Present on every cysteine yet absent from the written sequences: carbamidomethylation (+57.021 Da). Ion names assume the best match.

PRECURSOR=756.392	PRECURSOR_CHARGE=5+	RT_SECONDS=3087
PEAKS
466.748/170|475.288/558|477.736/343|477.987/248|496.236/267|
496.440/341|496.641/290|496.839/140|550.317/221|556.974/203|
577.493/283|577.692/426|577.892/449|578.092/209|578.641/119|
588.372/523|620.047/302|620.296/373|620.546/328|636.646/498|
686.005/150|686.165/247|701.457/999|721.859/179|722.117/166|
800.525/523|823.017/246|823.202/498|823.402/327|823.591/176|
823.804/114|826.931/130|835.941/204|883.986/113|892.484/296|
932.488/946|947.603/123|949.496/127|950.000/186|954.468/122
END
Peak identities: 475.288 is y4+, 588.372 is y5+ +I, 701.457 is y6+ +L, 800.525 is y7+ +V, 835.941 is b16++, 892.484 is b17++ +I, 949.496 is b18++ +N, 826.931 is b16-H2O++, 950.000 is b18++ isotope
Match: KKPKLESKPSNGDSSSINQSADSGGTDNFVLISQLK picked at isotope +1
How sure: outside chance, 20%
Runners-up: KKPKLESKPSNGDSSSIN(+0.98)QSADSGGTDNFVLISQLK (outside chance, 20%); KKPKLESKPSNGDSSSINQSADSGGTDN(+0.98)FVLISQLK (outside chance, 10%); KKPKLESKPSNGDSSSINQ(+0.98)SADSGGTDNFVLISQLK (outside chance, 5%); anything else (uncertain, 45%)
Neutral mass: 3776.924 Da (M+1 peak)

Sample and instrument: The biological material was derived from Homo sapiens. Digestion enzyme: trypsin. The fragmentation method was HCD.